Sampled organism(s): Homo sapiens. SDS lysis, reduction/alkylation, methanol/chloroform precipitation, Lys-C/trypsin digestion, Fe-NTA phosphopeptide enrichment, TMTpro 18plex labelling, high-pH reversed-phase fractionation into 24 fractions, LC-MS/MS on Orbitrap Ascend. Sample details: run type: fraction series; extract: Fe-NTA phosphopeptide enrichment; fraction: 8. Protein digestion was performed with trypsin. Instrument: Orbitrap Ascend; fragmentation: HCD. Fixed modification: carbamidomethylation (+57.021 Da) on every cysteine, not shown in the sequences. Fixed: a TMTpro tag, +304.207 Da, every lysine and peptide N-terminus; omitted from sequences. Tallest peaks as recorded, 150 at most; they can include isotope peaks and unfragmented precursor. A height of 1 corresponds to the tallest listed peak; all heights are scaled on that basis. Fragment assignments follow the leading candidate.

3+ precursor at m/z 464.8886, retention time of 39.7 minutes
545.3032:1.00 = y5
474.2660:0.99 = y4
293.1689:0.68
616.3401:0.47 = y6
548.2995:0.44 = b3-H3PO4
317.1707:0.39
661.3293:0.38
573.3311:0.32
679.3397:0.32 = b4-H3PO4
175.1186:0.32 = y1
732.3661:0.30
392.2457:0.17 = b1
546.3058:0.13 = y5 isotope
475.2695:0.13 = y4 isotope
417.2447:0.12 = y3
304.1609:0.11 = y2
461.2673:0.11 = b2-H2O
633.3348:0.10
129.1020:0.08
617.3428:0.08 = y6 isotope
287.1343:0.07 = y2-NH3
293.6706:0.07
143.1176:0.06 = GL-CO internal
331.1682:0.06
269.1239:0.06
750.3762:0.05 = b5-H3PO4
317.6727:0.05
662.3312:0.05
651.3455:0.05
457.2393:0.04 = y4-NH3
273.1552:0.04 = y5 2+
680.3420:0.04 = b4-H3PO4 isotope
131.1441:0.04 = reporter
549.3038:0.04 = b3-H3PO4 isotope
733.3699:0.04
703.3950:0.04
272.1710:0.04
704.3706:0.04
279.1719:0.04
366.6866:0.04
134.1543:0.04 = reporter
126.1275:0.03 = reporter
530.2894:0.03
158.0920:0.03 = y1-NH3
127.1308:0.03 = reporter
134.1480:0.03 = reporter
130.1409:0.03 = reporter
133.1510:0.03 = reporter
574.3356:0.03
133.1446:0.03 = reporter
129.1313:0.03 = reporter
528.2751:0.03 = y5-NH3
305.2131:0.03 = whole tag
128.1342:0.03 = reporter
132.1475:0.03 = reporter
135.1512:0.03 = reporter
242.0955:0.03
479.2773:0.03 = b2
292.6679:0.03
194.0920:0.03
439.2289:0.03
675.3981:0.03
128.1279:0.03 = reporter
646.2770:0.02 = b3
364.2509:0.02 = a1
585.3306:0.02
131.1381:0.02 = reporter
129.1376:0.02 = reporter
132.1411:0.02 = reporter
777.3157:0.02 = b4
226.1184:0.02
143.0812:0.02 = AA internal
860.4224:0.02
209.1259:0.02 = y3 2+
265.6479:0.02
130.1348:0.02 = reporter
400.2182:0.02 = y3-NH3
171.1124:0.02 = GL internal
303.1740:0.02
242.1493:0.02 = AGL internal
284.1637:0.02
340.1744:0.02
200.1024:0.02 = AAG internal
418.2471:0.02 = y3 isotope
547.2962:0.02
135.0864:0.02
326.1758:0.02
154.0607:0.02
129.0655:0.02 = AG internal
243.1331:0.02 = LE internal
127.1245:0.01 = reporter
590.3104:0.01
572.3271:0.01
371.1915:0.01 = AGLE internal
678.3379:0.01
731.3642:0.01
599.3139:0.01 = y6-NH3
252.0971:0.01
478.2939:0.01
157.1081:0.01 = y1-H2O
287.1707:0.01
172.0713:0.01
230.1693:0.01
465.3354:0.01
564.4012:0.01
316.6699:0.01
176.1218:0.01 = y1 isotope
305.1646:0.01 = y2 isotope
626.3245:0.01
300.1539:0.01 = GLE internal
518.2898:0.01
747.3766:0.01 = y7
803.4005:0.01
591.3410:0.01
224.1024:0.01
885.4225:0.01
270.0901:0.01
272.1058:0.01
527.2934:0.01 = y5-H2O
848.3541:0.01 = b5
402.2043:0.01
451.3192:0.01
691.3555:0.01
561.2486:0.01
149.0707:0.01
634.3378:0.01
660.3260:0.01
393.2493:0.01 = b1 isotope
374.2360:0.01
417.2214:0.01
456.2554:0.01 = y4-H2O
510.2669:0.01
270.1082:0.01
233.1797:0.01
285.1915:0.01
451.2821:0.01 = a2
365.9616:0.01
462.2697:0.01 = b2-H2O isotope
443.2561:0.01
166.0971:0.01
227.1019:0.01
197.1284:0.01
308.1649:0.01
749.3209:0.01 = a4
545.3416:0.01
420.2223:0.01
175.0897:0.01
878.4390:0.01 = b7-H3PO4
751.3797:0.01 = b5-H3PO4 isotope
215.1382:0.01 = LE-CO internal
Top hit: SSS(+79.97)MAAGLER
Confidence: 90%
Alternatives: SS(+79.97)SMAAGLER (10%)
PTMs: phosphorylation on S3
Chemical formula: C47[13C]7H95N14[15N]2O22PS
Theoretical neutral mass: 1391.6441 Da
Error: -0.1 ppm
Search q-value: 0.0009
Order not shown by the fragments: none